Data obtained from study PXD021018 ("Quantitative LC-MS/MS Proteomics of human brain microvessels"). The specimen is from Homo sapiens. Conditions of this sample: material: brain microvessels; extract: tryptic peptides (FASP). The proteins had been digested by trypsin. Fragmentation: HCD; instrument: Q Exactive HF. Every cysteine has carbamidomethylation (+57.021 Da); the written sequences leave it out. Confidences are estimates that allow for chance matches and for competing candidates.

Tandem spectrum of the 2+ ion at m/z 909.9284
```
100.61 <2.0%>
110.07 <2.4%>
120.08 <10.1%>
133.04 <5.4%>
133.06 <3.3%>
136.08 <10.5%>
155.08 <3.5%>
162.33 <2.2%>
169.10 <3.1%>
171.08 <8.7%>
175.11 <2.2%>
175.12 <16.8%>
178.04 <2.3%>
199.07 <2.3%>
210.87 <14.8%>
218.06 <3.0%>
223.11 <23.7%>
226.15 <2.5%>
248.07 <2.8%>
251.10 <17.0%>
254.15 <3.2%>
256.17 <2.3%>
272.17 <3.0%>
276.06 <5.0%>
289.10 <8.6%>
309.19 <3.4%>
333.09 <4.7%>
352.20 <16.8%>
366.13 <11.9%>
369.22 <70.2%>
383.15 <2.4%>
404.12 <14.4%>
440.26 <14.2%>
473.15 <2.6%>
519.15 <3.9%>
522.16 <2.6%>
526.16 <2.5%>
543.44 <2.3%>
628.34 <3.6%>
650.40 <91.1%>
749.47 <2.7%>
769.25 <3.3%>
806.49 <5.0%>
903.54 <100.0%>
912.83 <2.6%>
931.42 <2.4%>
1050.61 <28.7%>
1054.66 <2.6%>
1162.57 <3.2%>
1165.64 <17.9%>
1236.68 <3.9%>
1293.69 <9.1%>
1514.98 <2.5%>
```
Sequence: SYDCGADFPGVPLAPPR [almost certain, 99%]
Mods: only the fixed ones
Chemical formula: C81H119N21O25S
Monoisotopic mass: 1817.8407 Da
Mass error: +0.9 ppm
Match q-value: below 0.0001
Source protein: Laminin subunit beta-2 (LAMB2, P55268)
Protein positions: 179-195
Residues the ladder does not order: S1-Y2, P12-L13
Ion assignments:
m/z 903.54: y9
m/z 650.40: y6
m/z 369.22: y3
m/z 1050.61: y10
m/z 223.11: a2
m/z 1165.64: y11
m/z 251.10: b2
m/z 175.12: y1
m/z 352.20: y3-NH3
m/z 404.12: int DCGA
m/z 440.26: y4
m/z 366.13: b3
m/z 136.08: imm. Y
m/z 120.08: imm. F
m/z 1293.69: y13
m/z 289.10: int CGA
m/z 133.04: imm. C(cam)
m/z 806.49: y8
m/z 276.06: int DC
m/z 333.09: int DCG
m/z 1236.68: y12
m/z 155.08: int PG
m/z 769.25: b7
m/z 254.15: int PGV
m/z 169.10: int AP
m/z 218.06: int CG
m/z 272.17: y2
m/z 248.07: int DC-CO
m/z 749.47: y7
m/z 526.16: b4